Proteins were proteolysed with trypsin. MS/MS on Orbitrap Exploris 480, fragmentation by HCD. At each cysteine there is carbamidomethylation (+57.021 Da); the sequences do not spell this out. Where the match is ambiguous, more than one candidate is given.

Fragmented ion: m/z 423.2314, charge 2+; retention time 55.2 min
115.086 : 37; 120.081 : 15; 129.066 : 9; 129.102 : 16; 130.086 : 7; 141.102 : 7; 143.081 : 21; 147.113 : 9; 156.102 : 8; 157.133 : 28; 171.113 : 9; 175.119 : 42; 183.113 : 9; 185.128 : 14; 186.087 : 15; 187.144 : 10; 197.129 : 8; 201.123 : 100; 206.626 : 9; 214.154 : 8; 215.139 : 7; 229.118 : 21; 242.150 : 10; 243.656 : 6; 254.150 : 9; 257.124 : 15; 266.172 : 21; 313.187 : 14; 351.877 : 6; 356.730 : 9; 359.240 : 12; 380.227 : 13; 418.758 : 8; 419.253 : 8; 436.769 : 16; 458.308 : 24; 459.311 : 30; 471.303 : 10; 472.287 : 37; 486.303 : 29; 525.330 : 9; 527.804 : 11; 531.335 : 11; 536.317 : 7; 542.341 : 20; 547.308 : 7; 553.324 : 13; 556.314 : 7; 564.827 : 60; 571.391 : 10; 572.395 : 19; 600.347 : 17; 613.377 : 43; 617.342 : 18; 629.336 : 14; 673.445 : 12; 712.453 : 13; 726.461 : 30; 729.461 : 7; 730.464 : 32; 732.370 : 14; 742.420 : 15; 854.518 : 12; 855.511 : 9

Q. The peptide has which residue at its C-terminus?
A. That is arginine (R).

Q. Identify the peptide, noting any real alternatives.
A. LDMPTIR
Conf.: highly likely

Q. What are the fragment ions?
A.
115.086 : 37 unassigned; 120.081 : 15 unassigned; 129.066 : 9 unassigned; 129.102 : 16 unassigned; 130.086 : 7 unassigned; 141.102 : 7 unassigned; 143.081 : 21 unassigned; 147.113 : 9 unassigned; 156.102 : 8 unassigned; 157.133 : 28 unassigned; 171.113 : 9 unassigned; 175.119 : 42 y(1); 183.113 : 9 unassigned; 185.128 : 14 unassigned; 186.087 : 15 unassigned; 187.144 : 10 unassigned; 197.129 : 8 unassigned; 201.123 : 100 a(2); 206.626 : 9 unassigned; 214.154 : 8 unassigned; 215.139 : 7 unassigned; 229.118 : 21 b(2); 242.150 : 10 unassigned; 243.656 : 6 y(4) 2+; 254.150 : 9 unassigned; 257.124 : 15 unassigned; 266.172 : 21 unassigned; 313.187 : 14 unassigned; 351.877 : 6 unassigned; 356.730 : 9 unassigned; 359.240 : 12 unassigned; 380.227 : 13 unassigned; 418.758 : 8 unassigned; 419.253 : 8 unassigned; 436.769 : 16 unassigned; 458.308 : 24 unassigned; 459.311 : 30 unassigned; 471.303 : 10 unassigned; 472.287 : 37 unassigned; 486.303 : 29 y(4); 525.330 : 9 unassigned; 527.804 : 11 unassigned; 531.335 : 11 unassigned; 536.317 : 7 unassigned; 542.341 : 20 unassigned; 547.308 : 7 unassigned; 553.324 : 13 unassigned; 556.314 : 7 unassigned; 564.827 : 60 unassigned; 571.391 : 10 unassigned; 572.395 : 19 unassigned; 600.347 : 17 unassigned; 613.377 : 43 unassigned; 617.342 : 18 y(5); 629.336 : 14 unassigned; 673.445 : 12 unassigned; 712.453 : 13 unassigned; 726.461 : 30 unassigned; 729.461 : 7 unassigned; 730.464 : 32 unassigned; 732.370 : 14 y(6); 742.420 : 15 unassigned; 854.518 : 12 unassigned; 855.511 : 9 unassigned
Probable second peptide in the scan: LGTLVLAR (2+), giving b(2) 171.113, y(3) 359.240, y(4) 458.308, y(5) 571.391, y(7) 729.461